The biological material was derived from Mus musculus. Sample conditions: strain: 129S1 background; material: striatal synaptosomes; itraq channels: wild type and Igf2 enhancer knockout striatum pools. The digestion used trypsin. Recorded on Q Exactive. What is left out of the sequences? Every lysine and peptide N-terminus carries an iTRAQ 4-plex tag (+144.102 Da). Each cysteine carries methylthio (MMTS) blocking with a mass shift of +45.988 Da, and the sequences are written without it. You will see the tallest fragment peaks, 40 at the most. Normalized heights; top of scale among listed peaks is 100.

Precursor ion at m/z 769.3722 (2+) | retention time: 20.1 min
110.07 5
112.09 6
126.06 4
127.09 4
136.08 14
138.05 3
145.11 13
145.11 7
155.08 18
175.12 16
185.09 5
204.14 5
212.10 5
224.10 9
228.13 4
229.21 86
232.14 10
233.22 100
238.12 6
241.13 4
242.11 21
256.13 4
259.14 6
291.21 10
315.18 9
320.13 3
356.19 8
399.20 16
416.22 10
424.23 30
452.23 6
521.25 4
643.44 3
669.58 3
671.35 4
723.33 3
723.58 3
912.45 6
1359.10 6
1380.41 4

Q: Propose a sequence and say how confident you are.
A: SGYSSPGSPGTPGSR
Estimated confidence: 99%

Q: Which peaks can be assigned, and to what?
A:
112.09,imm(R-17)
136.08,imm(Y)
145.11,cleaved tag
175.12,y1
204.14,a1
224.10,internal SPG-18
232.14,b1
238.12,internal PGT-18
242.11,internal SPG
256.13,internal PGT
399.20,y4-17
416.22,y4
424.23,a3
452.23,b3
521.25,b4-18
671.35,y7
912.45,y10

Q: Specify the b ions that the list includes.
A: b1 and b3.

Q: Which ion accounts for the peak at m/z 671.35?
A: mz=671.35; ion=y7; description=the last 7 residues (PGTPGSR), charge 1+

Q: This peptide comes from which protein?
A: Microtubule-associated protein tau (Mapt, P10637), residues 487 to 501.